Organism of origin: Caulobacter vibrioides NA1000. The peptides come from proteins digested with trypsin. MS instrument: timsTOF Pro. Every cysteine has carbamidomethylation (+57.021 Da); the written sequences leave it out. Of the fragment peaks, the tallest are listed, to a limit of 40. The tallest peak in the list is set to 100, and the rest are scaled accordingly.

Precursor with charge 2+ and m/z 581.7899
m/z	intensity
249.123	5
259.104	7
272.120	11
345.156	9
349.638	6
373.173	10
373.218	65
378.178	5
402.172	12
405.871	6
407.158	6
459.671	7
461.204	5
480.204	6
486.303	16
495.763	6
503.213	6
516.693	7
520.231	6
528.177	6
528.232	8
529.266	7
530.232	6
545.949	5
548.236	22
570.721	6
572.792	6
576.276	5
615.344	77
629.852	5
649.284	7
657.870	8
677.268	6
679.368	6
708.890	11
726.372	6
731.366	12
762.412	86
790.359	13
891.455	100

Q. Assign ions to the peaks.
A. 373.218 = y3 +PTR | 486.303 = y4 +L | 615.344 = y5 +E | 762.412 = y6 +F | 891.455 = y7 +E | 495.763 = y8 2+ +V | 272.120 = b3 +DGV | 548.236 = b5 +EF | 677.268 = b6 +E | 790.359 = b7 +L | 649.284 = a6

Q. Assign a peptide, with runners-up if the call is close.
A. {"DGVEFELPTR": "99%"}

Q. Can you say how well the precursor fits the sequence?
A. Against the calculated m/z of 581.7906, the error is -1.2 ppm.

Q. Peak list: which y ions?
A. y3, y4, y5, y6, y7 and y8.